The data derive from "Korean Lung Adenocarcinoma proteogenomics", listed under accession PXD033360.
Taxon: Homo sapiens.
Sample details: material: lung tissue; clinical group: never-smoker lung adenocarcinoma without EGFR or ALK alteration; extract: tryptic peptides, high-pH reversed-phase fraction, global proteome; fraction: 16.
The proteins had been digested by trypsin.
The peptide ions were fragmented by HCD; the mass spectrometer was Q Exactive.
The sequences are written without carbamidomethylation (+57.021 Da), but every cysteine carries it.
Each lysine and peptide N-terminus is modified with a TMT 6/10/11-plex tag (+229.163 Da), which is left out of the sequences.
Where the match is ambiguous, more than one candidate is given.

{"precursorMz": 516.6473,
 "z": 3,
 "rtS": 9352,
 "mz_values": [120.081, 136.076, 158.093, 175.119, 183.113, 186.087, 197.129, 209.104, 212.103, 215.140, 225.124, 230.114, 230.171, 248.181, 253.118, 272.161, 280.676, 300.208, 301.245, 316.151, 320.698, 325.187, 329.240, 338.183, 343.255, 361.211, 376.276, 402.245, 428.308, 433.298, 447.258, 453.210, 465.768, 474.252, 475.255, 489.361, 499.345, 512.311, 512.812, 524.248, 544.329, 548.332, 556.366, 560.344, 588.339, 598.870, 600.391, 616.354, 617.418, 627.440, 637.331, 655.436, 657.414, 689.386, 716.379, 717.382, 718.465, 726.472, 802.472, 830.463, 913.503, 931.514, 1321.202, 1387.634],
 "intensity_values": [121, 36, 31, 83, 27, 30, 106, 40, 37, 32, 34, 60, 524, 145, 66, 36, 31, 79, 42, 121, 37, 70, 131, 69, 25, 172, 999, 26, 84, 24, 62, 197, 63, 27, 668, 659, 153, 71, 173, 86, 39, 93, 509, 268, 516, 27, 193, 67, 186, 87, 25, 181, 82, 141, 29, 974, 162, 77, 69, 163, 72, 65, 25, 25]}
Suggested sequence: MNIELTQLK
Certainty: secure
Monoisotopic mass: 1546.9158 Da | Precursor mass error: +2.7 ppm | Matched intensity: 64% | Bond coverage: 8 of 8 | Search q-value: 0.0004 | Source protein: Intermembrane lipid transfer protein VPS13C (VPS13C, Q709C8) | Protein's organism: Homo sapiens | Observed mass: 1546.920 Da | Residues whose order the peaks leave open: none
Assigned peaks: y1 at 376.276, y2 at 489.361, y3 at 617.418, y4 at 718.465, b1 at 361.211, b2 at 475.255, b3 at 588.339, b4 at 717.382, b5 at 830.463, b6 at 931.514, y3-NH3 at 600.391, b6-H2O at 913.503, a2 at 447.258, a3 at 560.344, a4 at 689.386, a5 at 802.472, int(LT-H2O) at 197.129, int(TQ-H2O) at 212.103, int(LT) at 215.140, int(TQ) at 230.114, tag ion at 230.171